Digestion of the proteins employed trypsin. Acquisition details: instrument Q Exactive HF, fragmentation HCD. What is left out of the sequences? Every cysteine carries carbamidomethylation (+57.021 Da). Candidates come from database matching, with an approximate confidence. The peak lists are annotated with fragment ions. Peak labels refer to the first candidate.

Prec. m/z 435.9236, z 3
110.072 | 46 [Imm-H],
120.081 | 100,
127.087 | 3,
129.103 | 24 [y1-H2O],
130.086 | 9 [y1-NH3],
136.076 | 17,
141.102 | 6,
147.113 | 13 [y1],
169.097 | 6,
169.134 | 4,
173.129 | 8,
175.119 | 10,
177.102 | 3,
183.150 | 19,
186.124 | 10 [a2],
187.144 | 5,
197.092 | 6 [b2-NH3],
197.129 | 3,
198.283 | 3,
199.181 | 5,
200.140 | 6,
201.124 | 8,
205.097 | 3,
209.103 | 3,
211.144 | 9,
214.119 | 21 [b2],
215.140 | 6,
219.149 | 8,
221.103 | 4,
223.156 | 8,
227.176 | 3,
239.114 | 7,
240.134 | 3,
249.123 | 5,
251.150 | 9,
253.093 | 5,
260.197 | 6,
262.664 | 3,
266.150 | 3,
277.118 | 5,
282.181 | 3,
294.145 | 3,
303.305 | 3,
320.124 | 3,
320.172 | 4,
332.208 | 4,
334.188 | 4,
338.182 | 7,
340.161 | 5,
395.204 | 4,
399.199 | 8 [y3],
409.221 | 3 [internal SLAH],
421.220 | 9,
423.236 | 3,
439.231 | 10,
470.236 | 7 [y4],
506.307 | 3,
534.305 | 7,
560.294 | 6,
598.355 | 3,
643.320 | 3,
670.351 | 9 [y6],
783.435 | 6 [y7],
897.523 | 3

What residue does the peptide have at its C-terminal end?
The residue is lysine (K).

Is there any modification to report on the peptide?
No reportable modification.

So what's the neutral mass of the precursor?
The neutral mass is 1304.749 Da, from (m/z − 1.00728) × 3.

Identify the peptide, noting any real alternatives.
VNVPLISLAHDK
Reliability: almost certain, 99%
Alternative assignments: n/a